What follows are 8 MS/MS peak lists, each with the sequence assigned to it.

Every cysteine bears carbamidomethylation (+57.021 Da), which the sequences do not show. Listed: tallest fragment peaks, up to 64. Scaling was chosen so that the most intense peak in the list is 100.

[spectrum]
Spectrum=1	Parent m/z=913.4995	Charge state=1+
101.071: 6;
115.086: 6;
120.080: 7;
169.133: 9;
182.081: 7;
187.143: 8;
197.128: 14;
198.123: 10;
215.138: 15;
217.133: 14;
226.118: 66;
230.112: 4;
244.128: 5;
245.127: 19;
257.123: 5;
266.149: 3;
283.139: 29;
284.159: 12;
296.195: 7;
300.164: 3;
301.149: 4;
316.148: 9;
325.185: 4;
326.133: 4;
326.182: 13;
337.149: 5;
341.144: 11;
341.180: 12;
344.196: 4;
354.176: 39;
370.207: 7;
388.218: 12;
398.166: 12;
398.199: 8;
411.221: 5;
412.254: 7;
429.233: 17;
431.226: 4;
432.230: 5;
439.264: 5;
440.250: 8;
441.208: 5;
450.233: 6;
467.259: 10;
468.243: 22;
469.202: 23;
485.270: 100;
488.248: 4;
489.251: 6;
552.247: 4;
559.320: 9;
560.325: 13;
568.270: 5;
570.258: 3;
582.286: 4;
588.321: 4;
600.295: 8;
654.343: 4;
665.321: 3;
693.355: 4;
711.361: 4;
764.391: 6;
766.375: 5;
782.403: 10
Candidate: LTVDPQGAL
Posterior probability: 99%
Peak assignments:
immonium Q 101.071
a2 187.143
b2 215.138
QGA internal 257.123
PQG internal 283.139
TVD internal 316.148
DPQ internal 341.144
PQGA internal 354.176
y4-H2O 370.207
y4 388.218
DPQG internal 398.166
b4-H2O 411.221
b4 429.233
y5-NH3 468.243
y5 485.270
y6-H2O 582.286
y6 600.295
b6 654.343
b7-H2O 693.355
b7 711.361
b8-H2O 764.391
b8 782.403

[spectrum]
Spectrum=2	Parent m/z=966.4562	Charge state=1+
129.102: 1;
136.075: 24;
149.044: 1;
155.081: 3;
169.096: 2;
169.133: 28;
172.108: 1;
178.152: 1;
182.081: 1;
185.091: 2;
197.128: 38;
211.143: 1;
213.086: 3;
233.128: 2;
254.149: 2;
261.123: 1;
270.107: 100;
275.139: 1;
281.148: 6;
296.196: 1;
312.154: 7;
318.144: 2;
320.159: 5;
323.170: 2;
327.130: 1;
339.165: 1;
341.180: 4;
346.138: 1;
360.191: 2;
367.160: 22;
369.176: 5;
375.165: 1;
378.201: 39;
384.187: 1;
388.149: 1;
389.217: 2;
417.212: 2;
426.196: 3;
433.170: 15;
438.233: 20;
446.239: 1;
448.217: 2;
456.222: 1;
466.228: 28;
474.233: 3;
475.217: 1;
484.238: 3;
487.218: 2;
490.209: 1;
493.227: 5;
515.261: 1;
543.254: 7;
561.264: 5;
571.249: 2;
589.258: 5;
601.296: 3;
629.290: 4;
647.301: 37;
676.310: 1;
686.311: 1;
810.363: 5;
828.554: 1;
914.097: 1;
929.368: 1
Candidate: VGYPGDPVY
Posterior probability: 99%
Peak assignments:
a2 129.102
immonium Y 136.075
y1 182.081
PGD internal 270.107
y2 281.148
DPV internal 312.154
GYP internal 318.144
b3 320.159
y3-H2O 360.191
PGDP internal 367.160
GDPV internal 369.176
GYPG internal 375.165
y3 378.201
a4 389.217
b4 417.212
YPGD internal 433.170
a5 446.239
b5-H2O 456.222
PGDPV internal 466.228
b5 474.233
y4-H2O 475.217
y4 493.227
a6 561.264
b6-H2O 571.249
b6 589.258
y6-H2O 629.290
y6 647.301
b7 686.311
y7 810.363

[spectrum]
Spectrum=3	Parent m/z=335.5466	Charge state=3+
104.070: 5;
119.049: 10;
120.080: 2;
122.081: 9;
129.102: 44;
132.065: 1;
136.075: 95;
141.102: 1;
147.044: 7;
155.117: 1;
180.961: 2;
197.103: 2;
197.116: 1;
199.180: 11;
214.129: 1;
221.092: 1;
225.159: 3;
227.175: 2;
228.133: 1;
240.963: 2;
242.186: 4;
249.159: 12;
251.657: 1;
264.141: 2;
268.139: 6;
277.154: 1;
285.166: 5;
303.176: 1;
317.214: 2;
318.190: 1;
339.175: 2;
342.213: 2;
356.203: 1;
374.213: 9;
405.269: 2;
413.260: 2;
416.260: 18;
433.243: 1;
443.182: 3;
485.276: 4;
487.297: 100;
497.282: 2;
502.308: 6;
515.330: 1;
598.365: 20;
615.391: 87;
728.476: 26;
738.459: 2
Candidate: LYILKAGRA
Posterior probability: 85%
Peak assignments:
immonium Y 136.075
IL-CO internal 199.180
GR internal 214.129
IL internal 227.175
LK internal 242.186
a2 249.159
y5^2+ 251.657
b2 277.154
y3-H2O 285.166
y3 303.176
y4-H2O 356.203
y4 374.213
KAGR internal 413.260
y5-NH3 485.276
y5 502.308
y6-NH3 598.365
y6 615.391
y7 728.476

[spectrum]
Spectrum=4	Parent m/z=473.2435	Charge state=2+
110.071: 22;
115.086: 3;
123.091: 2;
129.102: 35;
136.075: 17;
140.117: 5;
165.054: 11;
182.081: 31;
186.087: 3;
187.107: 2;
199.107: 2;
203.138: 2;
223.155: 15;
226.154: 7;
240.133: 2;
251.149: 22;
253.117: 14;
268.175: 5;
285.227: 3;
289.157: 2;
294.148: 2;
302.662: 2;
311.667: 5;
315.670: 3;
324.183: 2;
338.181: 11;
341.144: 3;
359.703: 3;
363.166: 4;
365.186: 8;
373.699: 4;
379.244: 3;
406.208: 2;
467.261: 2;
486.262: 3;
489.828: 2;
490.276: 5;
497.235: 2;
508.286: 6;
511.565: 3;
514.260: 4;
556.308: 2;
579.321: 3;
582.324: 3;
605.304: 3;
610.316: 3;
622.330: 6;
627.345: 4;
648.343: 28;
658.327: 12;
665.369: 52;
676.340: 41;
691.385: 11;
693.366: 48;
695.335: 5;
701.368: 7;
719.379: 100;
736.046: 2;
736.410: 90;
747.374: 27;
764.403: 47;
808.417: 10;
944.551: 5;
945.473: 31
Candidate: HLKENAAY
Posterior probability: 99%
Peak assignments:
immonium H 110.071
immonium Y 136.075
y1 182.081
NA internal 186.087
a2 223.155
b2 251.149
y2 253.117
b5-H2O^2+ 302.662
b5^2+ 311.667
b6-H2O^2+ 338.181
b7-H2O^2+ 373.699
b3 379.244
b4-H2O 490.276
b4 508.286
b5-NH3 605.304
b5 622.330
a6 665.369
b6-NH3 676.340
b6 693.366
y6 695.335
a7 736.410
b7-NH3 747.374
b7 764.403
y7 808.417
prec 945.473

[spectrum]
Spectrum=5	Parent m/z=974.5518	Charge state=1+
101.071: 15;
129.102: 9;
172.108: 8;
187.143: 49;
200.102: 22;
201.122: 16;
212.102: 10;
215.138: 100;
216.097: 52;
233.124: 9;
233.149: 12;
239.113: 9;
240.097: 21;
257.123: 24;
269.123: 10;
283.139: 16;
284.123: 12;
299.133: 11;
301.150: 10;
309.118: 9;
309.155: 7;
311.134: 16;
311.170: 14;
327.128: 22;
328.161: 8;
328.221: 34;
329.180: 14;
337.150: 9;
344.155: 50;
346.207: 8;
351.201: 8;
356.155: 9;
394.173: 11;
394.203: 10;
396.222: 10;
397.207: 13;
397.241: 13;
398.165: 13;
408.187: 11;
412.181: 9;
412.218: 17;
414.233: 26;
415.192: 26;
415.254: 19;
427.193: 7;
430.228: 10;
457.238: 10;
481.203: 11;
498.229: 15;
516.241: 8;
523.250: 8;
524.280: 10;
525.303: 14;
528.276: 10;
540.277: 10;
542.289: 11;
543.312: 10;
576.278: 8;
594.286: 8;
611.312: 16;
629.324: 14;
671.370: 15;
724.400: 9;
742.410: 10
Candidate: TLISQQATL
Posterior probability: 99%
Peak assignments:
immonium Q 101.071
a2 187.143
b2 215.138
y2 233.149
QAT-H2O internal 283.139
QAT internal 301.150
ISQ-H2O internal 311.170
QQA internal 328.161
b3 328.221
ISQ internal 329.180
SQQ internal 344.155
b4-H2O 397.241
y4-H2O 414.233
SQQA internal 415.192
b4 415.254
ISQQ internal 457.238
b5-H2O 525.303
y5-H2O 542.289
b5 543.312
y6-H2O 629.324
b6 671.370
b7-H2O 724.400
b7 742.410

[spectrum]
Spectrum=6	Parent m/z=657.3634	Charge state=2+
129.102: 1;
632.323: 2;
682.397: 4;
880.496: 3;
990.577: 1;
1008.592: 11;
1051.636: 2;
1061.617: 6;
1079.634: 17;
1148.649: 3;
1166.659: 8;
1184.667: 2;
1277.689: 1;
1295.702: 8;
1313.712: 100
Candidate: PKRTQAPTKASE
Posterior probability: 90%
Peak assignments:
y6 632.323
b6 682.397
b8 880.496
b9-H2O 990.577
b9 1008.592
a10 1051.636
b10-H2O 1061.617
b10 1079.634
b11-H2O 1148.649
b11 1166.659
prec 1313.712

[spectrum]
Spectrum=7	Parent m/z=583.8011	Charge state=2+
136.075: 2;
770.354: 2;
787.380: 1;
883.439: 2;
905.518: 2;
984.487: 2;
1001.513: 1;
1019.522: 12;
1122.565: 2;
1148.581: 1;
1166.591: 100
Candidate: (pyro)-QERSFRITF
Posterior probability: 90%
Peak assignments:
b6-NH3 770.354
b6 787.380
b7-NH3 883.439
b8-NH3 984.487
b8 1001.513
prec 1166.591

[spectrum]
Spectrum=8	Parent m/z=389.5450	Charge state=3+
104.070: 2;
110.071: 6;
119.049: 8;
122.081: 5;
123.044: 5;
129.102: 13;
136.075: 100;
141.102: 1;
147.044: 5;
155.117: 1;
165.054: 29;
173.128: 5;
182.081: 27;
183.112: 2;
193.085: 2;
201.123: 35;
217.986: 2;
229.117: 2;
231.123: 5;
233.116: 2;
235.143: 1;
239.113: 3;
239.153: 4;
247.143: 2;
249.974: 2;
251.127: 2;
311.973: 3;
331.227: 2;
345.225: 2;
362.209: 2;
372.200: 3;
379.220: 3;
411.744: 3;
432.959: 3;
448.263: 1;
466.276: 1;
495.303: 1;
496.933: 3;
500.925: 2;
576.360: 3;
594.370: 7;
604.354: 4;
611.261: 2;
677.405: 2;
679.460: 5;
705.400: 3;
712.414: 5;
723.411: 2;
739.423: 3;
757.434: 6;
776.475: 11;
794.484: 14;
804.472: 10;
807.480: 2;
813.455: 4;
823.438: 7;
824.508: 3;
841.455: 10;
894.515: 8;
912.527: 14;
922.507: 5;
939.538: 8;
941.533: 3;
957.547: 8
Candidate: DLKKHTVYY
Posterior probability: 95%
Peak assignments:
immonium H 110.071
immonium Y 136.075
y1 182.081
a2 201.123
b2 229.117
HT internal 239.113
b6^2+ 362.209
b7^2+ 411.744
KHTV internal 466.276
KKHT internal 495.303
b5-H2O 604.354
b6-H2O 705.400
b6 723.411
b7-H2O 804.472

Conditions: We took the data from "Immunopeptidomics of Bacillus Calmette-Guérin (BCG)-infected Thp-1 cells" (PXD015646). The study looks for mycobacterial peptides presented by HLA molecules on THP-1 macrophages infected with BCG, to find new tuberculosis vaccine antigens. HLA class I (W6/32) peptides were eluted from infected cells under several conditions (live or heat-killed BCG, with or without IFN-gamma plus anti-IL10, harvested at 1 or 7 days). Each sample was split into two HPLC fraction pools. The experiment did not involve protease digestion of the sample. Instrument of acquisition: Orbitrap Fusion Lumos.